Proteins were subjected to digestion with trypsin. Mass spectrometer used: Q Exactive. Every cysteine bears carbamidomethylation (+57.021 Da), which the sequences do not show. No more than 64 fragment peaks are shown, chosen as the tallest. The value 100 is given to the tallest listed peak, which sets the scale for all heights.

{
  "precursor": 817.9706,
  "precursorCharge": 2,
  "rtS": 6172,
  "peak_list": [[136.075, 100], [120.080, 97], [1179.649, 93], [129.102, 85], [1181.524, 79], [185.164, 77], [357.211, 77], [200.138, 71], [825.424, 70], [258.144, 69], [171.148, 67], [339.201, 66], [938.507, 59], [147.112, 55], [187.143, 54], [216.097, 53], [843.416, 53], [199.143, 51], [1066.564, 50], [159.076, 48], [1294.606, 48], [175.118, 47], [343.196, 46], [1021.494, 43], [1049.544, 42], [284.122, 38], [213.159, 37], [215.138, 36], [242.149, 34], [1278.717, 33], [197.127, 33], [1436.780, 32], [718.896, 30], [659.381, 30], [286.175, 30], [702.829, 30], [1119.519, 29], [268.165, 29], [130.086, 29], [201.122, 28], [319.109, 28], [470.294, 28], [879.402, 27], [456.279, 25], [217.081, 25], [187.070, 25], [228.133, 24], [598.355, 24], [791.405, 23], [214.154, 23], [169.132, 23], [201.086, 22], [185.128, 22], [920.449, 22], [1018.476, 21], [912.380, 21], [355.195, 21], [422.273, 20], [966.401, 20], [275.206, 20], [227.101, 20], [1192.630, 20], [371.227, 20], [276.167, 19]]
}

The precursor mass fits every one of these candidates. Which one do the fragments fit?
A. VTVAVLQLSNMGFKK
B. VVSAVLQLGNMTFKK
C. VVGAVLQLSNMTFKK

B, i.e. VVSAVLQLGNMTFKK.

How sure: 0.99
Explained peaks:
Imm-F	120.080
y1-H2O	129.102
y1-NH3	130.086
y1	147.112
a2	171.148
b2	199.143
VSA internal	258.144
b3-H2O	268.165
y2	275.206
b3	286.175
b4-H2O	339.201
b4	357.211
SAVL internal	371.227
y3	422.273
b5	456.279
y13++	718.896
y7	825.424
y8	938.507
y9-NH3	1049.544
y9	1066.564
y10	1179.649
y11	1278.717
y13	1436.780